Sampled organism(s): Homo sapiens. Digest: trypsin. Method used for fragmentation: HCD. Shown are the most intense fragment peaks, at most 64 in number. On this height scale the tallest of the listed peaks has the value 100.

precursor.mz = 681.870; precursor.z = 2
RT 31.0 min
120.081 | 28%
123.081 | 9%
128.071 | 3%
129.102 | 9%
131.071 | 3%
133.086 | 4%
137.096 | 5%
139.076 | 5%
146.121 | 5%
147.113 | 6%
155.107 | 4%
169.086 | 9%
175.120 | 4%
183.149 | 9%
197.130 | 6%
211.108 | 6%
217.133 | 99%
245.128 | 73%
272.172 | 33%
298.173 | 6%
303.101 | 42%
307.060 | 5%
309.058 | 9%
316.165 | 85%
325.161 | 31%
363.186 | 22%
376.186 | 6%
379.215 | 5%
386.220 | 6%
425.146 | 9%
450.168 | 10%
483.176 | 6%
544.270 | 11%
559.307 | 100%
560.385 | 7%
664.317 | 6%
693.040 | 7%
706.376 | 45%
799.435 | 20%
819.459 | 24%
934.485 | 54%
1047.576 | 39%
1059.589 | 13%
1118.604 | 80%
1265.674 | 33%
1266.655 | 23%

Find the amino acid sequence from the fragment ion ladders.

The neutral mass calculated from the precursor m/z 681.870 and charge 2+ is 1361.725 Da.

Start at 19.018 (water plus a proton) and follow the y series from the C-terminus:
y1 147.113: +128.095 = K
y3 363.186: +216.073 = perhaps D + T, or E + S (order unknown)
y5 559.307: +196.121 = perhaps P + V (order unknown)
y6 706.376: +147.069 = F
y7 819.459: +113.083 = L/I
y8 934.485: +115.026 = D
y9 1047.576: +113.091 = L/I
y10 1118.604: +71.028 = A
y11 1265.674: +147.070 = F
Delta (MH+ - last y): 97.06 = P

The b ladder begins at 1.007 (a proton) and is read from the N-terminus:
b2 245.128: +244.121 = perhaps F + P, or L/I + M (order unknown)
b3 316.165: +71.037 = A
b5 544.270: +228.105 = perhaps D + L/I, or E + V, or M + P, or N + N (order unknown)

Sequence with mass gaps: PFALDLF[gap 196.121][gap 216.073]K. Any L could be I.

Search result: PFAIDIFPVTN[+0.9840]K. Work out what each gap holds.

196.121 Da is PV, whose residues add up to 196.121.
216.073 Da is TN[+0.9840], whose residues add up to 216.075.
Whole peptide: calculated 1361.723 Da, measured 1361.725.

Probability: 0.99
Ions assigned:
ion	m/z
F immonium	120.081
y1-18	129.102
y1	147.113
int(PV)	197.130
a2	217.133
b2	245.128
int(PVT)	298.173
b3	316.165
y3	363.186
int(DIF)	376.186
b5	544.270
y5	559.307
y6	706.376
y7	819.459
y8	934.485
y9	1047.576
y10	1118.604
y11	1265.674